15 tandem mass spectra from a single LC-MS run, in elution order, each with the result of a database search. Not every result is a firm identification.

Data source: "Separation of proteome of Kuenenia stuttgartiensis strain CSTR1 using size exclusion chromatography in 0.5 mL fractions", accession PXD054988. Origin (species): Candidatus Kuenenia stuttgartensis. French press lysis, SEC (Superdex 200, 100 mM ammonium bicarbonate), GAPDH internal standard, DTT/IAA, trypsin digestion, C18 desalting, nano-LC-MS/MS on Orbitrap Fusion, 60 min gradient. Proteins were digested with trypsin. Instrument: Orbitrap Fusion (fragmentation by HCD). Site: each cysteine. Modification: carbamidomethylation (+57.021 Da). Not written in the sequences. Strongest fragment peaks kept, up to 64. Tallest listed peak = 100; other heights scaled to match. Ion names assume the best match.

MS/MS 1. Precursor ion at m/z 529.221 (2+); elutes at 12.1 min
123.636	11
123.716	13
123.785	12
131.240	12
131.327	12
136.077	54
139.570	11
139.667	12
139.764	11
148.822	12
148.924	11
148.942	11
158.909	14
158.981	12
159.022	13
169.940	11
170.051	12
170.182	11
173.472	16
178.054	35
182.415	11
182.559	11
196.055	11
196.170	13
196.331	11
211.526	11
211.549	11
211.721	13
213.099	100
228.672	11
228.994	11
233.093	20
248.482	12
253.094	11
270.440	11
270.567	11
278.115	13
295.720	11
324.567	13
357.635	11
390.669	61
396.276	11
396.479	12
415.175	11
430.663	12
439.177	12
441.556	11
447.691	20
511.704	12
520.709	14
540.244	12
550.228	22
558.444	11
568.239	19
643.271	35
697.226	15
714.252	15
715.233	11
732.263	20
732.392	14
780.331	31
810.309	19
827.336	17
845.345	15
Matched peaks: Imm-Y 136.08, y2 213.10, internal-HD 253.09, b2 278.12, y7^2 390.67, b3 415.18, y8-NH3^2 439.18, y8^2 447.69, p-NH3^2 520.71, y6 643.27, b6-H2O 714.25, b6-NH3 715.23, b6 732.26, y7 780.33, b7-H2O 827.34, b7 845.35
ID: YNHDDSIHG
Est. probability: 98%

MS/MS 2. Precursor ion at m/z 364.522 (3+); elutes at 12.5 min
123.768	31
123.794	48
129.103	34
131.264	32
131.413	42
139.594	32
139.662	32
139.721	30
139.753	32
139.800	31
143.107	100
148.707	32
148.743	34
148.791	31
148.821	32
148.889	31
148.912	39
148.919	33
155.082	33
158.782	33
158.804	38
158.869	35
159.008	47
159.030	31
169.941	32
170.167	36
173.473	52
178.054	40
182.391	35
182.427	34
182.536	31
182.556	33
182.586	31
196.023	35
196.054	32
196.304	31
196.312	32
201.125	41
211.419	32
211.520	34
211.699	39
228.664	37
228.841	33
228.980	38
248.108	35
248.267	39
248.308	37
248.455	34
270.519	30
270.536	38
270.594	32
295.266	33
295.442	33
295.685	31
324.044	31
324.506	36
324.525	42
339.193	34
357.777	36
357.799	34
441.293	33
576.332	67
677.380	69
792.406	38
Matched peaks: y1-H2O 129.10, a2 201.13, y5^2 339.19, y4 576.33, y5 677.38, y6 792.41
ID: VEADTCIRK
Est. probability: 60%

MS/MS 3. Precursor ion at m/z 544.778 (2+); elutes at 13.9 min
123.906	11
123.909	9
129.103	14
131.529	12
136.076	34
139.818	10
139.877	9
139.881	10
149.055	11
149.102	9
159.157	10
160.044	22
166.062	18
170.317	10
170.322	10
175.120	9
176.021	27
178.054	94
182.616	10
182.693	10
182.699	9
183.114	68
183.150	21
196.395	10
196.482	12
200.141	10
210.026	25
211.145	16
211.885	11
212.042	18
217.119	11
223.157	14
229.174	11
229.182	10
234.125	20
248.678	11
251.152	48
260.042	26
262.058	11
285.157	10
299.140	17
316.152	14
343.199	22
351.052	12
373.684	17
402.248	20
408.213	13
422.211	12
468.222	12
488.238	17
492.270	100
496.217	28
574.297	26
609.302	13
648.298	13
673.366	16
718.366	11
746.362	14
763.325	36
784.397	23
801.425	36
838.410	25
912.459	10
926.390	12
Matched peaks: a2 223.16, b2 251.15, y3 343.20, b7^2 373.68, b8^2 422.21, y9^2 488.24, b6 609.30, a7 718.37, b7 746.36, y8 838.41
ID: LHADTAHPIN
Est. probability: 75%

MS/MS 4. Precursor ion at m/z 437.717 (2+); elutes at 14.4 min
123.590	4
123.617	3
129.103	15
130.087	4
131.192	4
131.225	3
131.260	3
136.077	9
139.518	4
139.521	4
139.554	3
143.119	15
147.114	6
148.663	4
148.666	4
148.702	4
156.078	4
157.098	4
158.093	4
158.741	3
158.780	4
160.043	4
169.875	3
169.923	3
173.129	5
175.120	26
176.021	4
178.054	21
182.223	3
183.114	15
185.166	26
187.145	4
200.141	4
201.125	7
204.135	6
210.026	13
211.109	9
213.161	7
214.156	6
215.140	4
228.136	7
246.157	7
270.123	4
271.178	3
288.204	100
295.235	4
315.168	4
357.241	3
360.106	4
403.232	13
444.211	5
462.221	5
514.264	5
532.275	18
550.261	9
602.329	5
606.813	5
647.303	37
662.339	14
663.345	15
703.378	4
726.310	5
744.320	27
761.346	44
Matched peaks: y1-NH3 158.09, y1 175.12, a2 200.14, b2-NH3 211.11, b2 228.14, y2-NH3 271.18, y2 288.20, a3 315.17, internal-DED 360.11, y3 403.23, y4-H2O 514.26, y4 532.28, y5 647.30, y6-NH3 744.32, y6 761.35
ID: LNDEDIR
Est. probability: 99%

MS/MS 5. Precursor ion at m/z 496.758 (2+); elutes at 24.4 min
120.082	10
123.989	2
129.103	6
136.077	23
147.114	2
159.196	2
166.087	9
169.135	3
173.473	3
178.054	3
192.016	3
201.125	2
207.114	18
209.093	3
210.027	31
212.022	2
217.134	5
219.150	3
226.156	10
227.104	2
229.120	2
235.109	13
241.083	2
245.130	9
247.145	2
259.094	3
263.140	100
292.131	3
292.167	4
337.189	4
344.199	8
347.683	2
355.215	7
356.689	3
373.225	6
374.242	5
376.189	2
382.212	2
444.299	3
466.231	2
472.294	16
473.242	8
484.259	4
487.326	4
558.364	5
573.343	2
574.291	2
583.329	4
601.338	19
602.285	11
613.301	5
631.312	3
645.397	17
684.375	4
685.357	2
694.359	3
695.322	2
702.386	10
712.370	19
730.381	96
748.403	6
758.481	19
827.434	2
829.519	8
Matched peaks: Imm-F 120.08, y1 166.09, internal-VE-CO 201.13, internal-EP-H2O 209.09, internal-FV-CO 219.15, b2 226.16, internal-EP 227.10, internal-VE 229.12, internal-EE-H2O 241.08, y2-H2O 245.13, internal-FV 247.15, internal-EE 259.09, y2 263.14, b5-H2O^2 292.17, internal-PFV 344.20, b3-H2O 355.22, b6-H2O^2 356.69, b3 373.23, internal-FVE 376.19, a4 444.30, b4 472.29, internal-PFVE 473.24, a5 573.34, b5-H2O 583.33, b5 601.34, y5-H2O 602.29, a6 702.39, b6-H2O 712.37, b6 730.38, b7 827.43
ID: KPFVEEPF
Est. probability: 99%

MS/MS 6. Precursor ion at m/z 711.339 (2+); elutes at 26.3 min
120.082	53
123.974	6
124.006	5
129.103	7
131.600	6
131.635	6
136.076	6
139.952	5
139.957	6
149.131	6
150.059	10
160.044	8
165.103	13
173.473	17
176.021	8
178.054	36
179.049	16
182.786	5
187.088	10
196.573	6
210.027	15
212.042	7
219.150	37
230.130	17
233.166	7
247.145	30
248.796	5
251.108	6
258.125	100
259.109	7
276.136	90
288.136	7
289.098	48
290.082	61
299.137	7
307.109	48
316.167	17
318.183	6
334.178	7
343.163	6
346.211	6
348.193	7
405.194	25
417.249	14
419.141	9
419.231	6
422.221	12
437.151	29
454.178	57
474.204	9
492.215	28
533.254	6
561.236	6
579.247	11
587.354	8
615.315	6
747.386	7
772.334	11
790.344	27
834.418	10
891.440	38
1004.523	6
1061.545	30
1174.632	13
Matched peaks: Imm-F 120.08, y1 150.06, y2 251.11, b3-H2O 316.17, b3 334.18, y5-H2O 474.20, y5 492.22, y6-H2O 561.24, y6 579.25, b6-NH3 615.32, y8-H2O 772.33, y8 790.34
ID: VSFIANPNSPSGTM
Est. probability: 90%

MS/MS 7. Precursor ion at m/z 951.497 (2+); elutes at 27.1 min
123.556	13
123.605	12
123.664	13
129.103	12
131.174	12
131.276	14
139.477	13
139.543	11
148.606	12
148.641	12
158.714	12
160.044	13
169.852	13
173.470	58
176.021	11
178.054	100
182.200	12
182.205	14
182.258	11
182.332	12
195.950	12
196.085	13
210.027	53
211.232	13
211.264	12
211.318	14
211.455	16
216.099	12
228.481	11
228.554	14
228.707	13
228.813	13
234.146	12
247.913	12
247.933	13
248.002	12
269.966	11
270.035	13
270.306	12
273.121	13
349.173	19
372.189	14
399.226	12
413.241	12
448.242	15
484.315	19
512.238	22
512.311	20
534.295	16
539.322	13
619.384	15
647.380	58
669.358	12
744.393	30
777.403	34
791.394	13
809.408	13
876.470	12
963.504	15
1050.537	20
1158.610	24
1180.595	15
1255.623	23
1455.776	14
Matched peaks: y4-H2O 372.19, b4 534.30, a5 619.38, b5 647.38, y8 744.39, b10 1158.61, y13 1255.62, b13 1455.78
ID: YKELLPIDGEPTVGSQVG
Est. probability: 60%

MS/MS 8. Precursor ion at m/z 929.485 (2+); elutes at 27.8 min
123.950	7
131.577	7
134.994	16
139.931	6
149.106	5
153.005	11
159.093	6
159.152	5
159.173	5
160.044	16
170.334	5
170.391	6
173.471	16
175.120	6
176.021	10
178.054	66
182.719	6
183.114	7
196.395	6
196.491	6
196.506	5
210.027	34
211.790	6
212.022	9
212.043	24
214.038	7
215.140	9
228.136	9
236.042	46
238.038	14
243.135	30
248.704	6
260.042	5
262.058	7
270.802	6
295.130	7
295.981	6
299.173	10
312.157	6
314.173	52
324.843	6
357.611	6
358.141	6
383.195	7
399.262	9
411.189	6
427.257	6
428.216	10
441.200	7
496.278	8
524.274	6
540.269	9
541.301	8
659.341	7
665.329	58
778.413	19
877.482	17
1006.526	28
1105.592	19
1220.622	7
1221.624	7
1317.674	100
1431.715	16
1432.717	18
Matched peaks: y1 175.12, a2 215.14, internal-LN 228.14, b2 243.14, internal-ALN 299.17, internal-PDV 312.16, b3 314.17, a4 399.26, b4 427.26, internal-EALN 428.22, internal-PDVE 441.20, b5-NH3 524.27, internal-PDVEV 540.27, b5 541.30, y11^2 659.34, y5 665.33, y6 778.41, y7 877.48, y8 1006.53, y9 1105.59, y10 1220.62, y10 M+1 1221.62, y11 1317.67, y12 1431.72, y12 M+1 1432.72
ID: LEALNPDVEVIPYTER
Est. probability: 99%

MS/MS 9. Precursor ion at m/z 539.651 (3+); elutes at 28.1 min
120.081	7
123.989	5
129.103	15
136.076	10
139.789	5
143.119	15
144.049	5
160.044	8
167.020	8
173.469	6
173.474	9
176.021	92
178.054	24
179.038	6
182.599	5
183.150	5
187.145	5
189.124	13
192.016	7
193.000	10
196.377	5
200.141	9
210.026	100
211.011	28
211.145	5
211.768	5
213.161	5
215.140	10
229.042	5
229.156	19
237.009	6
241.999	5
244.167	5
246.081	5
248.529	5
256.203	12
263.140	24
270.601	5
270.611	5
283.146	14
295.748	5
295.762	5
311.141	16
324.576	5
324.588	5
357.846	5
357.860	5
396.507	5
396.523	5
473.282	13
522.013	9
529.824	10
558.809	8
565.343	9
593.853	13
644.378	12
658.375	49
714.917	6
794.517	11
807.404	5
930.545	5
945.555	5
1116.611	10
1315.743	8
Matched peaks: y2 189.12, b2 200.14, b9^2 473.28, b10^2 529.82, b11^2 565.34, b12^2 593.85, b13^2 658.38, b14^2 714.92, b9 945.56, b13 1315.74
ID: KAPLVLGHEIAGEIVA
Est. probability: 90%

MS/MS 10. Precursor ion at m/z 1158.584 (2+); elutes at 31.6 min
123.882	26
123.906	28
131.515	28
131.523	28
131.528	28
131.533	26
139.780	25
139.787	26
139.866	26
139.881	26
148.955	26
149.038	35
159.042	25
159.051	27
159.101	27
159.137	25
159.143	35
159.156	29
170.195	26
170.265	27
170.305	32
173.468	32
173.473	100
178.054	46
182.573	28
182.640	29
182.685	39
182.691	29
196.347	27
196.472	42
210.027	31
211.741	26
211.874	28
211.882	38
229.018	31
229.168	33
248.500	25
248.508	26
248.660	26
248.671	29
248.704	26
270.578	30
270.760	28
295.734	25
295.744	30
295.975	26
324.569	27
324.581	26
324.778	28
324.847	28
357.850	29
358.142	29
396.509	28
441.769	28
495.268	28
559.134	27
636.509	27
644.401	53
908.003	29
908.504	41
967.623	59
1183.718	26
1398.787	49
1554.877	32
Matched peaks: y6 644.40, y17^2 908.00, y17^2 M+1 908.50, y9 967.62, y13 1398.79, y15 1554.88
ID: EAGEDPYGVESNTPIIGLDLVK
Est. probability: 60%

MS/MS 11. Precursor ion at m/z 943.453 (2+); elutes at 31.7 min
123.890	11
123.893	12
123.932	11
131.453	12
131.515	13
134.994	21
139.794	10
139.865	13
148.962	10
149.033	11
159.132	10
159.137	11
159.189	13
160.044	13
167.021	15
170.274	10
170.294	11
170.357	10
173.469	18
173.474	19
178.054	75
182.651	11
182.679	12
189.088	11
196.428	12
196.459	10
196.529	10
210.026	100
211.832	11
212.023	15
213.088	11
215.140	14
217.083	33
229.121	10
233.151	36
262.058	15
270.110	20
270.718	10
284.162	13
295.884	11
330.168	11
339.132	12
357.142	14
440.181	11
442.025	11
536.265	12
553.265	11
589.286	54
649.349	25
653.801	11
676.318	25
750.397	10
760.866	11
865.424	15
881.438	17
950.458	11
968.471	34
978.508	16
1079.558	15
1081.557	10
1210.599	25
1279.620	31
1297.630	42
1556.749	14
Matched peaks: a2 189.09, y2-H2O 215.14, b2 217.08, y2 233.15, internal-PDG 270.11, b3 330.17, internal-SPDG 357.14, internal-PGPFH 536.27, y6 589.29, internal-PGPFHI 649.35, y7 676.32, b8 865.42, b9 978.51, b10 1079.56, b11 1210.60, b12-H2O 1279.62, b12 1297.63, y15 1556.75
ID: TDLPGPFHITMSPDGSTL
Est. probability: 90%

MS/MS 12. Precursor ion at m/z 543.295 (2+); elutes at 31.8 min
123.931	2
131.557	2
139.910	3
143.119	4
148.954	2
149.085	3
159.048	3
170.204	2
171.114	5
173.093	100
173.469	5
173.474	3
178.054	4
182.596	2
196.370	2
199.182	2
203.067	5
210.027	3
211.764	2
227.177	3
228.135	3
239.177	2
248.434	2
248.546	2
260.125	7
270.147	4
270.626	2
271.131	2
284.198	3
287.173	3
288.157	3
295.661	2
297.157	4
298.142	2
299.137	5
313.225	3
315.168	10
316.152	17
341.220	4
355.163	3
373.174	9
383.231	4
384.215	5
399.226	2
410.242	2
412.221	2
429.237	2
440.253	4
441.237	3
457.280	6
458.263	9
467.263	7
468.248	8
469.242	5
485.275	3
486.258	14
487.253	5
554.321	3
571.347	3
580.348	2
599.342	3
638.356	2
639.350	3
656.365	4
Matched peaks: internal-LG-CO 143.12, internal-LG 171.11, y2 173.09, internal-IL-CO 199.18, b2 203.07, internal-IL 227.18, internal-GIG 228.14, y3 260.13, internal-ILG 284.20, a3 288.16, b3-H2O 298.14, y4-H2O 299.14, internal-GLGS 315.17, b3 316.15, internal-LGIG 341.22, internal-DILG 399.23, y5-H2O 412.22, b4 429.24, a5 458.26, b5-H2O 468.25, y6-H2O 469.24, b5 486.26, y6 487.25, a6 571.35, b6 599.34, b7-H2O 638.36, y8-H2O 639.35, b7 656.37
ID: SDILGIGLGSPG
Est. probability: 99%

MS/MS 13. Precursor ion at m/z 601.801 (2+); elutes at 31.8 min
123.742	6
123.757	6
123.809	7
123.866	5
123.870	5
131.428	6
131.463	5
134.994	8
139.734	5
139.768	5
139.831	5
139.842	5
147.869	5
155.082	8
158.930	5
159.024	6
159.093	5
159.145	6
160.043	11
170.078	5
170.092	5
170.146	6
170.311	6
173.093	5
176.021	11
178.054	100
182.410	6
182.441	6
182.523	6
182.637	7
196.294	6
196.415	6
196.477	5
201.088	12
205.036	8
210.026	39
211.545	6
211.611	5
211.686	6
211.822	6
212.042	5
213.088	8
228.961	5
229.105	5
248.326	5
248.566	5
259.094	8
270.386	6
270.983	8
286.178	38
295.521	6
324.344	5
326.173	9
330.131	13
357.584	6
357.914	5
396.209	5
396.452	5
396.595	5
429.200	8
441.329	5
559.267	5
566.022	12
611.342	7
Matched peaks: a2 173.09, b2 201.09, y3 286.18, b3 330.13, b4 429.20, y6 611.34
ID: AEEVYPDLPGL
Est. probability: 70%

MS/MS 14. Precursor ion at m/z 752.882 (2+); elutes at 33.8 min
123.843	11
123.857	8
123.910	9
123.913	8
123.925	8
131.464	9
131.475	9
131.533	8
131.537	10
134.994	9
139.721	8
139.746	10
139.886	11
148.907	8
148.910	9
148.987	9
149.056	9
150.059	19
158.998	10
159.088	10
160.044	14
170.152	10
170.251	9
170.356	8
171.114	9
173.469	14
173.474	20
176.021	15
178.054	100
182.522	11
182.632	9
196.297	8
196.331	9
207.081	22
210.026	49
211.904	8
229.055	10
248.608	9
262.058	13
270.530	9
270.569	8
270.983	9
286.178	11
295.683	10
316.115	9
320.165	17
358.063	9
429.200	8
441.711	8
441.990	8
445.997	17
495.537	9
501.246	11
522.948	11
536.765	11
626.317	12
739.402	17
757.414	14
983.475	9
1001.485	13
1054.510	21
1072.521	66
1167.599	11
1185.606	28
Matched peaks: y1 150.06, y2 207.08, b3 316.12, y3 320.17, internal-IEDA 429.20, b9^2 501.25, b10^2 536.77, b6-H2O 626.32, b7-H2O 739.40, b7 757.41, b9-H2O 983.48, b9 1001.49, b10-H2O 1054.51, b10 1072.52, b11-H2O 1167.60, b11 1185.61
ID: EADKSLIEDAILGM
Est. probability: 99%

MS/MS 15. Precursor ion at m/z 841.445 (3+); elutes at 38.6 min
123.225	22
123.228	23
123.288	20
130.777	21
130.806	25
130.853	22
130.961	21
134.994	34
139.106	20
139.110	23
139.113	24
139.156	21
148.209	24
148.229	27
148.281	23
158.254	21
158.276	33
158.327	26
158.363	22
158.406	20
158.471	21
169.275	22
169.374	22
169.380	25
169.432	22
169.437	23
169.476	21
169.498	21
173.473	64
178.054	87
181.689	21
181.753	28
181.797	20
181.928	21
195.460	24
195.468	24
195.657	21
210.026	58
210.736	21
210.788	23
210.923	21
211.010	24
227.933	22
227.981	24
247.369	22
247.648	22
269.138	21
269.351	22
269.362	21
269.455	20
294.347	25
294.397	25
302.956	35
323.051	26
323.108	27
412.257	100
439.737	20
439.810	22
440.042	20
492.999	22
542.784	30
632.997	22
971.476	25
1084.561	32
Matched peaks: -
ID: not identified